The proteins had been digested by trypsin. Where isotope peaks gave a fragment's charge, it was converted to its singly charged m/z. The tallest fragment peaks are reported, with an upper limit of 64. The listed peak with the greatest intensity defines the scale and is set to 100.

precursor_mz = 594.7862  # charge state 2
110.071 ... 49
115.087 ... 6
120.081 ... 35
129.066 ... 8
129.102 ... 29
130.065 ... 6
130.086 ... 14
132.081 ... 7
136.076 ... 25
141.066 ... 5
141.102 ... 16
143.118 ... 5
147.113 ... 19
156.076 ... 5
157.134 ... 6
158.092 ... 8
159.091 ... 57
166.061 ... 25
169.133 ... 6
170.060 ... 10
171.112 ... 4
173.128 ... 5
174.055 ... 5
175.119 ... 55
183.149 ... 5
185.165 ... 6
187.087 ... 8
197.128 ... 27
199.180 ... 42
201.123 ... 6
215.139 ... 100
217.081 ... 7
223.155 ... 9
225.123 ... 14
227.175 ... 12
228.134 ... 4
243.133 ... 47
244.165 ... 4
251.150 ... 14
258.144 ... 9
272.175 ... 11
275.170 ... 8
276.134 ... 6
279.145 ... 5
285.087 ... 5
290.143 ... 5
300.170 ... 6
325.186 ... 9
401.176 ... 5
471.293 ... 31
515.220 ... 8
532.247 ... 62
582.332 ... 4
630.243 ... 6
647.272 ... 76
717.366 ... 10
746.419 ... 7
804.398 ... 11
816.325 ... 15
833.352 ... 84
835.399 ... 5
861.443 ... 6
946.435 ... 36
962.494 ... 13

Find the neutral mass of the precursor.
That works out to 1187.558 Da: (m/z − 1.00728) × 2.

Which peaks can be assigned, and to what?
175.119: y1 +R, 290.143: y2 +D, 532.247: y4 +NQ, 647.272: y5 +D, 833.352: y6 +W, 946.435: y7 +L, 243.133: b2 +EL, 158.092: y1-NH3, 401.176: y3-NH3, 515.220: y4-NH3, 630.243: y5-NH3, 816.325: y6-NH3, 225.123: b2-H2O, 215.139: a2, 199.180: internal LL-CO, 227.175: internal LL, 272.175: internal LW-CO, 300.170: internal LW, 159.091: imm W

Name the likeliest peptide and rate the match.
ELLWDNQDR (prob. 99%)

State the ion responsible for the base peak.
Identity of m/z 215.139: a2 - the first 2 residues (EL), charge 1+, minus CO.

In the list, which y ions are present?
y1, y2, y4, y5, y6 and y7.

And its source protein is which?
N-terminal acetyltransferase B complex subunit MDM20 homolog (LOC118274944, A0A9R0EXA3, Spodoptera frugiperda), residues 254 to 262 (other genes whose proteins hold it: 2).

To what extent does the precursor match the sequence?
We calculate m/z 594.7858, so the error is +0.6 ppm.